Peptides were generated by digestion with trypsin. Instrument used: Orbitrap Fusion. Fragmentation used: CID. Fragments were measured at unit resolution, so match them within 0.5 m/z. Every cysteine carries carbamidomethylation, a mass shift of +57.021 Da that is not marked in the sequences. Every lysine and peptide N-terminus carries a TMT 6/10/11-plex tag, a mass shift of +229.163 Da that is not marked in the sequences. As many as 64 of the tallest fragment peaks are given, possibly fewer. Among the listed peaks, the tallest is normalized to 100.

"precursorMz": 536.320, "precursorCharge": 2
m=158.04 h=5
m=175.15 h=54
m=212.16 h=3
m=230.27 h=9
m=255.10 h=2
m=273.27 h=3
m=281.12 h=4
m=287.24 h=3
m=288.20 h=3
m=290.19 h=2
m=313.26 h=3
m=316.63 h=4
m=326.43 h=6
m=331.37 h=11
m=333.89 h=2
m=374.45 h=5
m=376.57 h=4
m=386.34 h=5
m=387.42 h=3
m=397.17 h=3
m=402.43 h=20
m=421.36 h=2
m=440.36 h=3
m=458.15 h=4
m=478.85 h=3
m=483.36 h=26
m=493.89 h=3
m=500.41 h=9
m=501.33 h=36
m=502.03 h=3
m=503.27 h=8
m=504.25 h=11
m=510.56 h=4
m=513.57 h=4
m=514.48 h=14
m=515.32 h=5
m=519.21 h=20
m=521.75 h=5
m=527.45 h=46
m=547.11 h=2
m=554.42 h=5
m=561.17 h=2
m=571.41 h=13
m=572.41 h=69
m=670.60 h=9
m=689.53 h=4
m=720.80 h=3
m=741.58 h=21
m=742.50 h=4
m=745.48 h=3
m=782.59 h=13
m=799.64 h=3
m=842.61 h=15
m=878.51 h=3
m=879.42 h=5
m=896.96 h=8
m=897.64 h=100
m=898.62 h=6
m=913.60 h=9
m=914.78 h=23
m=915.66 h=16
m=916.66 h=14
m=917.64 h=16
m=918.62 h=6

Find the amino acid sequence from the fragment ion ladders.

From precursor m/z 536.320 and charge 2+, the neutral mass comes to 1070.625 Da.

y ions read from the C-terminal end; the starting point is water plus a proton (19.018):
y1 175.15: +156.13 = R
y2 290.19: +115.04 = D
y4 500.41: +210.22 = a gap that could be L/I + P
y5 571.41: +71.00 = A
y6 670.60: +99.19 = V
y7 741.58: +70.98 = A
From the end of the y ladder to the whole peptide (MH+): 330.05 = T with the terminal +229.16

b series, read from the N-terminus, starting from a proton (1.007):
b1 331.37: +330.36 = T with the terminal +229.16
b2 402.43: +71.06 = A
b3 501.33: +98.90 = V
b4 572.41: +71.08 = A
b6 782.59: +210.18 = a gap that could be L/I + P
b7 897.64: +115.05 = D
Taking water and the last b ion from MH+ leaves 155.98 = R

Together the steps give TAVA(210.18 Da)DR, with each open stretch written as its mass.

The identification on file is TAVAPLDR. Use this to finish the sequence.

210.18 Da is PL, whose residues add up to 210.137.
The whole peptide comes to 1070.629 Da, against 1070.625 measured.

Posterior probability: 0.99
Peak identities:
897.64  b7+
572.41  b4+
175.15  y1+
527.45  precursor-H2O++
501.33  b3+
483.36  b3-H2O+ or y4-NH3+
741.58  y7+
402.43  b2+
782.59  b6+
571.41  y5+
331.37  b1+
500.41  y4+
670.60  y6+
898.62  b7+ M+1
386.34  y3-NH3+
374.45  a2+
742.50  y7+ M+1
273.27  y2-NH3+
290.19  y2+